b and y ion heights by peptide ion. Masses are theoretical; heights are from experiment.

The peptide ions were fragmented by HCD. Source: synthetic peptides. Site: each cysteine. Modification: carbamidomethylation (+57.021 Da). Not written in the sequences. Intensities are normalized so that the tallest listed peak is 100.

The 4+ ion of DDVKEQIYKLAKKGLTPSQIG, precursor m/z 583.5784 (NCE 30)
    mass_to_charge 189.1234 | i 21.5 | ann y2
    mass_to_charge 231.0612 | i 6.0 | ann b2
    mass_to_charge 330.1296 | i 2.3 | ann b3
    mass_to_charge 358.1665 | i 1.0 | ann b6^2
    mass_to_charge 458.2245 | i 0.7 | ann b4
    mass_to_charge 520.6312 | i 0.8 | ann b13^3
    mass_to_charge 577.3331 | i 1.4 | ann b15^3
    mass_to_charge 587.2672 | i 2.0 | ann b5
    mass_to_charge 611.0156 | i 9.9 | ann b16^3
    mass_to_charge 616.8297 | i 4.2 | ann b10^2
    mass_to_charge 625.3630 | i 0.7 | ann y17^3
    mass_to_charge 643.3666 | i 4.3 | ann b17^3
    mass_to_charge 652.3483 | i 1.5 | ann b11^2
    mass_to_charge 672.3773 | i 41.1 | ann b18^3
    mass_to_charge 715.0634 | i 91.1 | ann b19^3
    mass_to_charge 715.3985 | i 100.0 | ann y7
    mass_to_charge 716.3958 | i 4.8 | ann b12^2
    mass_to_charge 752.7581 | i 0.9 | ann b20^3
    mass_to_charge 780.4432 | i 1.0 | ann b13^2
    mass_to_charge 828.4098 | i 3.7 | ann b7
    mass_to_charge 865.4960 | i 1.0 | ann b15^2
    mass_to_charge 916.0198 | i 6.4 | ann b16^2
    mass_to_charge 991.4731 | i 3.1 | ann b8
    mass_to_charge 1008.0622 | i 1.8 | ann b18^2
    mass_to_charge 1119.5681 | i 0.9 | ann b9

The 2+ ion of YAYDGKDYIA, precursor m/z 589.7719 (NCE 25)
    mass_to_charge 203.1390 | i 7.6 | ann y2
    mass_to_charge 235.1077 | i 74.5 | ann b2
    mass_to_charge 398.1711 | i 9.0 | ann b3
    mass_to_charge 472.7216 | i 26.7 | ann y8^2
    mass_to_charge 488.7060 | i 6.8 | ann b8^2
    mass_to_charge 513.1980 | i 2.5 | ann b4
    mass_to_charge 545.2480 | i 7.1 | ann b9^2
    mass_to_charge 609.3243 | i 2.3 | ann y5
    mass_to_charge 666.3457 | i 9.8 | ann y6
    mass_to_charge 698.3144 | i 2.4 | ann b6
    mass_to_charge 781.3727 | i 51.9 | ann y7
    mass_to_charge 813.3414 | i 5.0 | ann b7
    mass_to_charge 944.4360 | i 100.0 | ann y8
    mass_to_charge 976.4047 | i 53.5 | ann b8
    mass_to_charge 1015.4731 | i 19.3 | ann y9
    mass_to_charge 1089.4888 | i 9.3 | ann b9

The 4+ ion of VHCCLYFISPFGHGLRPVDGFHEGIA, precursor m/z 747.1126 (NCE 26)
    mass_to_charge 203.1390 | i 3.2 | ann y2
    mass_to_charge 237.1346 | i 36.1 | ann b2
    mass_to_charge 335.6436 | i 4.0 | ann b5^2
    mass_to_charge 389.2031 | i 2.4 | ann y4
    mass_to_charge 397.1653 | i 9.0 | ann b3
    mass_to_charge 417.1753 | i 12.6 | ann b6^2
    mass_to_charge 490.7095 | i 20.5 | ann b7^2
    mass_to_charge 502.2600 | i 5.0 | ann y14^3
    mass_to_charge 521.2536 | i 2.2 | ann y10^2
    mass_to_charge 521.2672 | i 2.2 | ann y15^3
    mass_to_charge 526.2620 | i 3.0 | ann y5
    mass_to_charge 547.2515 | i 11.0 | ann b8^2
    mass_to_charge 557.1959 | i 4.9 | ann b4
    mass_to_charge 570.2900 | i 0.8 | ann y16^3
    mass_to_charge 590.7675 | i 14.0 | ann b9^2
    mass_to_charge 602.6409 | i 46.8 | ann y17^3
    mass_to_charge 631.6516 | i 33.4 | ann y18^3
    mass_to_charge 639.2939 | i 1.5 | ann b10^2
    mass_to_charge 669.3463 | i 7.1 | ann y19^3
    mass_to_charge 670.2800 | i 19.8 | ann b5
    mass_to_charge 673.3304 | i 1.6 | ann y6
    mass_to_charge 681.3344 | i 1.8 | ann b17^3
    mass_to_charge 684.3569 | i 8.4 | ann y13^2
    mass_to_charge 718.3691 | i 24.2 | ann y20^3
    mass_to_charge 730.3519 | i 12.8 | ann y7
    mass_to_charge 752.6996 | i 3.1 | ann b19^3
    mass_to_charge 752.8864 | i 10.8 | ann y14^2
    mass_to_charge 781.3972 | i 13.3 | ann y15^2
    mass_to_charge 810.4182 | i 3.8 | ann y22^3
    mass_to_charge 833.3433 | i 44.1 | ann b6
    mass_to_charge 854.9313 | i 14.9 | ann y16^2
    mass_to_charge 863.7618 | i 1.6 | ann y23^3
    mass_to_charge 866.4158 | i 3.9 | ann b22^3
    mass_to_charge 903.4577 | i 100.0 | ann y17^2
    mass_to_charge 909.4300 | i 2.0 | ann b23^3
    mass_to_charge 917.1053 | i 10.6 | ann y24^3
    mass_to_charge 928.4372 | i 4.1 | ann b24^3
    mass_to_charge 946.9738 | i 67.6 | ann y18^2
    mass_to_charge 972.9716 | i 2.7 | ann b16^2
    mass_to_charge 980.4117 | i 55.9 | ann b7
    mass_to_charge 1003.5157 | i 21.9 | ann y19^2
    mass_to_charge 1041.5000 | i 2.3 | ann y10
    mass_to_charge 1077.0499 | i 10.9 | ann y20^2
    mass_to_charge 1093.4957 | i 12.0 | ann b8
    mass_to_charge 1158.5817 | i 6.1 | ann y21^2
    mass_to_charge 1180.5278 | i 7.6 | ann b9
    mass_to_charge 1215.1237 | i 1.7 | ann y22^2

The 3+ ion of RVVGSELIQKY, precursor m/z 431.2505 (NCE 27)
    mass_to_charge 182.0812 | i 11.2 | ann y1
    mass_to_charge 256.1768 | i 4.0 | ann b2
    mass_to_charge 276.1630 | i 8.2 | ann y4^2
    mass_to_charge 310.1761 | i 29.3 | ann y2
    mass_to_charge 332.7050 | i 3.8 | ann y5^2
    mass_to_charge 355.2452 | i 7.6 | ann b3
    mass_to_charge 371.2163 | i 1.5 | ann b7^2
    mass_to_charge 412.2667 | i 18.0 | ann b4
    mass_to_charge 438.2347 | i 21.6 | ann y3
    mass_to_charge 499.2987 | i 21.9 | ann b5
    mass_to_charge 551.3188 | i 32.9 | ann y4
    mass_to_charge 628.3413 | i 100.0 | ann b6
    mass_to_charge 664.4028 | i 15.5 | ann y5
    mass_to_charge 741.4254 | i 37.6 | ann b7
    mass_to_charge 793.4454 | i 2.3 | ann y6
    mass_to_charge 854.5094 | i 2.7 | ann b8
    mass_to_charge 982.5680 | i 3.0 | ann b9

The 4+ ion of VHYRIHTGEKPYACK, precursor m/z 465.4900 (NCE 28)
    mass_to_charge 147.1128 | i 5.4 | ann y1
    mass_to_charge 237.1346 | i 29.8 | ann b2
    mass_to_charge 278.6532 | i 1.7 | ann b4^2
    mass_to_charge 307.1435 | i 5.9 | ann y2
    mass_to_charge 319.6520 | i 36.7 | ann y5^2
    mass_to_charge 378.1806 | i 9.3 | ann y3
    mass_to_charge 383.6995 | i 2.1 | ann y6^2
    mass_to_charge 397.5256 | i 0.9 | ann y10^3
    mass_to_charge 400.1979 | i 1.6 | ann b3
    mass_to_charge 403.7246 | i 5.1 | ann b6^2
    mass_to_charge 407.8878 | i 2.7 | ann b10^3
    mass_to_charge 440.2387 | i 5.2 | ann b11^3
    mass_to_charge 448.2207 | i 1.0 | ann y7^2
    mass_to_charge 454.2485 | i 2.4 | ann b7^2
    mass_to_charge 476.7315 | i 3.9 | ann y8^2
    mass_to_charge 482.7592 | i 2.8 | ann b8^2
    mass_to_charge 487.2540 | i 4.0 | ann y12^3
    mass_to_charge 494.5931 | i 1.5 | ann b12^3
    mass_to_charge 518.2722 | i 2.3 | ann b13^3
    mass_to_charge 527.2553 | i 11.0 | ann y9^2
    mass_to_charge 541.2439 | i 13.4 | ann y4
    mass_to_charge 541.6085 | i 100.0 | ann y13^3
    mass_to_charge 547.2805 | i 15.3 | ann b9^2
    mass_to_charge 556.2991 | i 1.9 | ann b4
    mass_to_charge 571.6157 | i 3.2 | ann b14^3
    mass_to_charge 587.2947 | i 37.7 | ann y14^3
    mass_to_charge 595.7848 | i 2.2 | ann y10^2
    mass_to_charge 611.3280 | i 13.3 | ann b10^2
    mass_to_charge 638.2966 | i 27.2 | ann y5
    mass_to_charge 652.3268 | i 1.1 | ann y11^2
    mass_to_charge 669.3831 | i 1.1 | ann b5
    mass_to_charge 730.3774 | i 1.1 | ann y12^2
    mass_to_charge 766.3916 | i 0.8 | ann y6
    mass_to_charge 806.4420 | i 2.2 | ann b6
    mass_to_charge 811.9090 | i 1.3 | ann y13^2
    mass_to_charge 952.4557 | i 0.8 | ann y8

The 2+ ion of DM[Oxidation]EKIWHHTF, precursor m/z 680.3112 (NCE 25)
    mass_to_charge 166.0863 | i 3.3 | ann y1
    mass_to_charge 263.0696 | i 17.5 | ann b2
    mass_to_charge 267.1339 | i 19.9 | ann y2
    mass_to_charge 392.1122 | i 17.8 | ann b3
    mass_to_charge 404.1928 | i 53.2 | ann y3
    mass_to_charge 478.7184 | i 2.6 | ann b7^2
    mass_to_charge 484.7587 | i 6.2 | ann y7^2
    mass_to_charge 520.2072 | i 8.5 | ann b4
    mass_to_charge 541.2518 | i 23.4 | ann y4
    mass_to_charge 547.2478 | i 67.6 | ann b8^2
    mass_to_charge 549.2800 | i 10.6 | ann y8^2
    mass_to_charge 597.7717 | i 100.0 | ann b9^2
    mass_to_charge 622.7977 | i 37.8 | ann y9^2
    mass_to_charge 633.2913 | i 25.3 | ann b5
    mass_to_charge 727.3311 | i 27.2 | ann y5
    mass_to_charge 819.3705 | i 16.5 | ann b6
    mass_to_charge 840.4152 | i 21.1 | ann y6
    mass_to_charge 956.4294 | i 44.0 | ann b7
    mass_to_charge 968.5101 | i 10.1 | ann y7
    mass_to_charge 1093.4884 | i 9.4 | ann b8
    mass_to_charge 1097.5527 | i 11.6 | ann y8

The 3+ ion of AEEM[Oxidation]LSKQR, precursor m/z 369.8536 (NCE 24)
    mass_to_charge 175.1190 | i 11.0 | ann y1
    mass_to_charge 201.0870 | i 23.6 | ann b2
    mass_to_charge 303.1775 | i 8.6 | ann y2
    mass_to_charge 389.7156 | i 24.3 | ann y6^2
    mass_to_charge 454.2369 | i 100.0 | ann y7^2
    mass_to_charge 518.3045 | i 24.0 | ann y4
    mass_to_charge 518.7582 | i 83.1 | ann y8^2
    mass_to_charge 631.3886 | i 22.8 | ann y5

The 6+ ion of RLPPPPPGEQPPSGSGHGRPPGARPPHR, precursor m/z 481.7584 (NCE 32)
    mass_to_charge 175.1190 | i 20.6 | ann y1
    mass_to_charge 184.1263 | i 29.4 | ann b3^2
    mass_to_charge 232.6526 | i 38.9 | ann b4^2
    mass_to_charge 270.1924 | i 83.9 | ann b2
    mass_to_charge 281.1790 | i 15.3 | ann b5^2
    mass_to_charge 329.7054 | i 3.3 | ann b6^2
    mass_to_charge 367.2452 | i 42.3 | ann b3
    mass_to_charge 464.2980 | i 4.8 | ann b4
    mass_to_charge 492.7780 | i 3.7 | ann y9^2
    mass_to_charge 506.2834 | i 4.2 | ann y4
    mass_to_charge 512.6065 | i 12.6 | ann y15^3
    mass_to_charge 541.6172 | i 22.4 | ann y16^3
    mass_to_charge 561.3508 | i 4.0 | ann b5
    mass_to_charge 573.9681 | i 76.8 | ann y17^3
    mass_to_charge 606.3190 | i 100.0 | ann y18^3
    mass_to_charge 711.0266 | i 16.2 | ann y21^3
    mass_to_charge 860.4485 | i 7.7 | ann y17^2

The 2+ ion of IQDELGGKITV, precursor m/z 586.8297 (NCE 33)
    mass_to_charge 118.0863 | i 17.0 | ann y1
    mass_to_charge 219.1339 | i 57.5 | ann y2
    mass_to_charge 242.1499 | i 100.0 | ann b2
    mass_to_charge 357.1768 | i 45.3 | ann b3
    mass_to_charge 460.3130 | i 15.3 | ann y4
    mass_to_charge 486.2195 | i 32.2 | ann b4
    mass_to_charge 517.3344 | i 15.7 | ann y5
    mass_to_charge 574.3559 | i 80.0 | ann y6
    mass_to_charge 687.4399 | i 40.0 | ann y7
    mass_to_charge 816.4825 | i 20.2 | ann y8
    mass_to_charge 841.4414 | i 25.8 | ann b8
    mass_to_charge 931.5095 | i 99.5 | ann y9
    mass_to_charge 954.5255 | i 20.4 | ann b9
    mass_to_charge 1055.5731 | i 7.0 | ann b10
    mass_to_charge 1059.5681 | i 10.1 | ann y10

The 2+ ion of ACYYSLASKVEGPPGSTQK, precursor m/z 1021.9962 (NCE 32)
    mass_to_charge 232.0750 | i 90.0 | ann b2
    mass_to_charge 275.1714 | i 8.0 | ann y2
    mass_to_charge 376.2191 | i 21.7 | ann y3
    mass_to_charge 395.1384 | i 68.2 | ann b3
    mass_to_charge 463.2511 | i 10.6 | ann y4
    mass_to_charge 520.2725 | i 9.1 | ann y5
    mass_to_charge 558.2017 | i 14.9 | ann b4
    mass_to_charge 617.3253 | i 25.4 | ann y6
    mass_to_charge 645.2337 | i 10.6 | ann b5
    mass_to_charge 699.8830 | i 5.8 | ann y14^2
    mass_to_charge 714.3781 | i 90.6 | ann y7
    mass_to_charge 743.3990 | i 7.8 | ann y15^2
    mass_to_charge 758.3178 | i 15.8 | ann b6
    mass_to_charge 771.3995 | i 100.0 | ann y8
    mass_to_charge 824.9307 | i 12.4 | ann y16^2
    mass_to_charge 829.3549 | i 9.7 | ann b7
    mass_to_charge 900.4421 | i 55.8 | ann y9
    mass_to_charge 906.4623 | i 20.9 | ann y17^2
    mass_to_charge 999.5106 | i 51.2 | ann y10
    mass_to_charge 1127.6055 | i 27.6 | ann y11
    mass_to_charge 1143.5503 | i 27.7 | ann b10
    mass_to_charge 1214.6376 | i 70.5 | ann y12
    mass_to_charge 1272.5929 | i 22.4 | ann b11
    mass_to_charge 1285.6747 | i 65.0 | ann y13
    mass_to_charge 1329.6144 | i 10.5 | ann b12
    mass_to_charge 1398.7587 | i 19.6 | ann y14
    mass_to_charge 1485.7908 | i 32.4 | ann y15
    mass_to_charge 1648.8541 | i 9.9 | ann y16

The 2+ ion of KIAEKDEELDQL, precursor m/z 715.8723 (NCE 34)
    mass_to_charge 132.1019 | i 25.2 | ann y1
    mass_to_charge 242.1863 | i 36.6 | ann b2
    mass_to_charge 260.1605 | i 48.0 | ann y2
    mass_to_charge 313.2234 | i 26.6 | ann b3
    mass_to_charge 343.1976 | i 2.5 | ann b6^2
    mass_to_charge 375.1874 | i 19.5 | ann y3
    mass_to_charge 407.7189 | i 5.2 | ann b7^2
    mass_to_charge 442.2660 | i 37.9 | ann b4
    mass_to_charge 472.2402 | i 28.8 | ann b8^2
    mass_to_charge 488.2715 | i 4.1 | ann y4
    mass_to_charge 528.7822 | i 34.9 | ann b9^2
    mass_to_charge 570.3610 | i 31.0 | ann b5
    mass_to_charge 586.2957 | i 100.0 | ann b10^2
    mass_to_charge 650.3250 | i 25.9 | ann b11^2
    mass_to_charge 685.3879 | i 24.9 | ann b6
    mass_to_charge 814.4305 | i 24.4 | ann b7
    mass_to_charge 943.4731 | i 54.1 | ann b8
    mass_to_charge 989.4786 | i 9.8 | ann y8
    mass_to_charge 1056.5571 | i 52.0 | ann b9
    mass_to_charge 1118.5211 | i 5.3 | ann y9
    mass_to_charge 1171.5841 | i 69.2 | ann b10
    mass_to_charge 1189.5583 | i 27.7 | ann y10
    mass_to_charge 1299.6427 | i 5.4 | ann b11
    mass_to_charge 1302.6423 | i 4.8 | ann y11

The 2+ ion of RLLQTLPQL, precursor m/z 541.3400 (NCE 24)
    mass_to_charge 132.1019 | i 2.5 | ann y1
    mass_to_charge 260.1605 | i 1.3 | ann y2
    mass_to_charge 270.1924 | i 0.2 | ann b2
    mass_to_charge 306.6950 | i 1.4 | ann b5^2
    mass_to_charge 357.2133 | i 63.0 | ann y3
    mass_to_charge 363.2371 | i 3.9 | ann b6^2
    mass_to_charge 383.2765 | i 1.3 | ann b3
    mass_to_charge 411.7634 | i 2.2 | ann b7^2
    mass_to_charge 470.2973 | i 2.3 | ann y4
    mass_to_charge 475.7927 | i 3.0 | ann b8^2
    mass_to_charge 511.3351 | i 3.0 | ann b4
    mass_to_charge 571.3450 | i 0.6 | ann y5
    mass_to_charge 612.3828 | i 7.0 | ann b5
    mass_to_charge 725.4669 | i 100.0 | ann b6
    mass_to_charge 822.5196 | i 0.5 | ann b7
    mass_to_charge 950.5782 | i 7.5 | ann b8

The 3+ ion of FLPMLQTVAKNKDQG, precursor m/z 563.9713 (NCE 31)
    mass_to_charge 204.0979 | i 3.9 | ann y2
    mass_to_charge 261.1598 | i 23.0 | ann b2
    mass_to_charge 447.2198 | i 3.1 | ann y4
    mass_to_charge 544.7884 | i 5.6 | ann y10^2
    mass_to_charge 561.2627 | i 5.5 | ann y5
    mass_to_charge 601.3304 | i 28.3 | ann y11^2
    mass_to_charge 666.8506 | i 22.0 | ann y12^2
    mass_to_charge 689.3577 | i 6.7 | ann y6
    mass_to_charge 715.3770 | i 100.0 | ann y13^2
    mass_to_charge 760.3948 | i 20.0 | ann y7
    mass_to_charge 859.4632 | i 6.4 | ann y8
    mass_to_charge 960.5109 | i 9.3 | ann y9
    mass_to_charge 1088.5695 | i 5.7 | ann y10